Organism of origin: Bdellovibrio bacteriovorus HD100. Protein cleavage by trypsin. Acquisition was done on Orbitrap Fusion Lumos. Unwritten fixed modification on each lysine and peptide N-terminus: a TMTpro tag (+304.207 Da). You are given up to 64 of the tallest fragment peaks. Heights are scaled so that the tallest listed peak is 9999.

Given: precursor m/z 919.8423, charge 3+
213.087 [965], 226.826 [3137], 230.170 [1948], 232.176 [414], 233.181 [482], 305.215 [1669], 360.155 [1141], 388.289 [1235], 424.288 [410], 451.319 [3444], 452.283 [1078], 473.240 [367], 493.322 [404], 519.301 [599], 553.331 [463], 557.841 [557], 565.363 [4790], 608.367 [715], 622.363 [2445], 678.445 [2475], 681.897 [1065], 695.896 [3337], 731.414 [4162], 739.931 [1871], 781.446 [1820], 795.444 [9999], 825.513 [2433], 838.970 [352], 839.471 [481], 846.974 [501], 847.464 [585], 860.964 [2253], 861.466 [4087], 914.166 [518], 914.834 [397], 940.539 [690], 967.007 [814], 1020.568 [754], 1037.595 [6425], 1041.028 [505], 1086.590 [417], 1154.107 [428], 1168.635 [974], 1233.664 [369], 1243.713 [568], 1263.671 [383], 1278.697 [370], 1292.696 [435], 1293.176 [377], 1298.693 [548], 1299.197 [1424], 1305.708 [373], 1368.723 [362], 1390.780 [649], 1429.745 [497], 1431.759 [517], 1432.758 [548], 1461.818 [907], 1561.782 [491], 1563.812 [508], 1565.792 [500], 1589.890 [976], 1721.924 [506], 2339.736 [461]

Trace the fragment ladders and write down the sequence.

The precursor at m/z 919.8423 with charge 3+ has a neutral mass of 2756.505 Da.

y-ion series, C-terminus onward, starting at 19.018 (water plus a proton):
y1 451.319: +432.301 = K(+304.21)
y2 565.363: +114.044 = N
y3 678.445: +113.082 = L/I
y4 825.513: +147.068 = F
y5 940.539: +115.026 = D
y6 1037.595: +97.056 = P
y7 1168.635: +131.040 = M
From the last y ion to the whole peptide (MH+): 1588.88 = residues not identified by this step

The b series goes from the N-terminus, and its starting value is a proton (1.007):
b1 452.283: +451.276 = F with the terminal +304.21
b2 553.331: +101.048 = T
b? 1243.713: +690.382 = residues not identified by this step
b? 1390.780: +147.067 = F
b? 1461.818: +71.038 = A
b? 1589.890: +128.072 = Q

The steps fix FT(690.382 Da)FAQMPDFLNK, where a mass stands for residues that they leave open. Read L as L or I.

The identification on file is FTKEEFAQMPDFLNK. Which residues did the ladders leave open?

The gap of 690.382 is K[TMTpro]EE, calculated 690.387.
The peptide's calculated mass is 2756.503 Da.

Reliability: 0.99
Annotation:
| m/z | ion |
|---|---|
| 451.32 | y1 +K |
| 565.36 | y2 +N |
| 678.45 | y3 +L |
| 825.51 | y4 +F |
| 940.54 | y5 +D |
| 1037.60 | y6 +P |
| 519.30 | y6^2 |
| 1168.64 | y7 +M |
| 452.28 | b1 +F |
| 553.33 | b2 +T |
| 493.32 | b3^2 +K |
| 557.84 | b4^2 +E |
| 1243.71 | b5 +E |
| 622.36 | b5^2 |
| 1390.78 | b6 +F |
| 695.90 | b6^2 |
| 1461.82 | b7 +A |
| 731.41 | b7^2 |
| 1589.89 | b8 +Q |
| 795.44 | b8^2 |
| 860.96 | b9^2 +M |
| 967.01 | b11^2 +PD |
| 1154.11 | b14^2 +FLN |
| 1020.57 | y6-NH3 |
| 424.29 | a1 |
| 914.17 | prec-NH3^3 |
| 213.09 | int PD |
| 360.16 | int PDF |
| 473.24 | int PDFL |
| 305.22 | intact tag |
| 861.47 | b9^2 M+1 |